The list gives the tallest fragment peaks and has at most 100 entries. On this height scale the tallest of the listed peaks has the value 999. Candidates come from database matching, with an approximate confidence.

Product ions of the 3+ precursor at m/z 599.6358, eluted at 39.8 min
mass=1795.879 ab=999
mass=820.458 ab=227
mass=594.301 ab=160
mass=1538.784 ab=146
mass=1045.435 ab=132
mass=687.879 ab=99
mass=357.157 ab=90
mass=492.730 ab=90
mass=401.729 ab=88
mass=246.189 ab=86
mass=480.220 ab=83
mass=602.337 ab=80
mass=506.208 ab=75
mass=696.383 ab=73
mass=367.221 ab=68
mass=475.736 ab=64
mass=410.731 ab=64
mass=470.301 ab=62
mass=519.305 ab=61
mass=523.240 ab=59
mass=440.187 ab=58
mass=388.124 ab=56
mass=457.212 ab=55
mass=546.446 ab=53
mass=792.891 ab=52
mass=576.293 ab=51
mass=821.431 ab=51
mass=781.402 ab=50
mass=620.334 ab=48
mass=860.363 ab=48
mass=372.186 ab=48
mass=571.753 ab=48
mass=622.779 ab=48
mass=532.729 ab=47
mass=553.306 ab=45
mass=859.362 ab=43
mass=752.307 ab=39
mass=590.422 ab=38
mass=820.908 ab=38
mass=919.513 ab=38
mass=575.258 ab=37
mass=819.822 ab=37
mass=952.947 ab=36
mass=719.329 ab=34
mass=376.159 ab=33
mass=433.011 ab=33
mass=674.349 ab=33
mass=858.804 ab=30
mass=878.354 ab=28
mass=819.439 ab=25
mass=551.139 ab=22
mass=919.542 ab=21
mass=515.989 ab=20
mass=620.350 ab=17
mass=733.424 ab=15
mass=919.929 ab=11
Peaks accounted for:
- y(4), 519.305
- y(5), 620.350
- y(6), 733.424
- y(6) 2+, 367.221
- y(7), 820.458
- y(7) 2+, 410.731
- y(8), 919.542
- y(12) 2+, 696.383
- y(13), 1538.784
- b(7), 878.354
- b(9) 2+, 532.729
- y(5)-H2O, 602.337
- y(7)-H2O 2+, 401.729
- y(12)-NH3 2+, 687.879
- b(3)-H2O, 388.124
- b(8)-H2O 2+, 480.220
- int(KN(+0.98)Q), 372.186
What it could be:
#1 EEM(+15.99)TKN(+0.98)QVSLTC(+57.02)LVK: 0.65
#2 EEM(+15.99)TKNQ(+0.98)VSLTC(+57.02)LVK: 0.30
Positional isomers that this scan does not fully resolve.
Observed mass: 1795.886 Da

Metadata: Protein digestion was performed with trypsin. The mass spectrometer was Q Exactive.